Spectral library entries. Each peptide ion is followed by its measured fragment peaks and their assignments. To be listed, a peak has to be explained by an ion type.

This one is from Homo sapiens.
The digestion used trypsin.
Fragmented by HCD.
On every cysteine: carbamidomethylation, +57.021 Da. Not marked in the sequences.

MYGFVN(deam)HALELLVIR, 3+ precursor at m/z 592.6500
110.07   401 imm H
120.08   867 imm F
136.08   487 imm Y
175.12   387 y1
267.12   1000 a2
387.27   159 y3
613.43   267 y5
639.38   158 y11(2+)
732.42   211 y13-18(2+)
732.92   224 y13-17(2+)
741.43   413 y13(2+)
742.49   384 y6
813.96   162 y14-18(2+)
822.96   259 y14(2+)
855.57   571 y7
926.60   534 y8
1178.69   213 y10
ID confidence: good